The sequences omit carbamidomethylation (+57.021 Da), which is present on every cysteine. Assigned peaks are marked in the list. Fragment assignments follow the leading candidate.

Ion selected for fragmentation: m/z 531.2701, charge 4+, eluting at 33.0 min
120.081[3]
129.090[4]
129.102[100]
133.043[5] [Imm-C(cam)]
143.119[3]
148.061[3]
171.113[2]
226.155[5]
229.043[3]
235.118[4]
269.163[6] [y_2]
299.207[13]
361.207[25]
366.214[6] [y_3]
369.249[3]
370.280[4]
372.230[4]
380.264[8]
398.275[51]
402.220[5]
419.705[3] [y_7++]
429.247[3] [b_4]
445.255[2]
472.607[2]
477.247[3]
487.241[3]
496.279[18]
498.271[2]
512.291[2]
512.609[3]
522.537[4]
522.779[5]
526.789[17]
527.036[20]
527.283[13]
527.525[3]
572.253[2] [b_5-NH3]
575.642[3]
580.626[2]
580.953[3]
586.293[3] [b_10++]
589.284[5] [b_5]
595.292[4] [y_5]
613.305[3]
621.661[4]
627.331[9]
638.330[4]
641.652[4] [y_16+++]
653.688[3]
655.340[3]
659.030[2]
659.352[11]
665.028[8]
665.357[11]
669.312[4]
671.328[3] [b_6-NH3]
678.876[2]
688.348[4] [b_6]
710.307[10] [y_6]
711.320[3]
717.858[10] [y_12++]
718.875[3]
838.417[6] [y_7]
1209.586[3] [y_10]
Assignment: KATQCVPKEEIKDDNPHL
Reliability: 0.90
Elemental formula: C90H148N26O31S
Intensity explained: 15%
Cleavages seen: 11 of 17
Source protein: GrpE protein homolog 1, mitochondrial (GRPEL1, Q9HAV7)

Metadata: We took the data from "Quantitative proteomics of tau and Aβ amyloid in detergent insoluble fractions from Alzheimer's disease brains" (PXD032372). Species: Homo sapiens. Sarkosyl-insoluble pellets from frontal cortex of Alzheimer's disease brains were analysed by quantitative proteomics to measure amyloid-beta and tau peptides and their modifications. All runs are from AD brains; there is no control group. The sample: material: frontal cortex; clinical group: Alzheimer's disease. The peptides result from digestion with Lys-N. The mass spectrometer used was Orbitrap Eclipse, with HCD as the fragmentation method.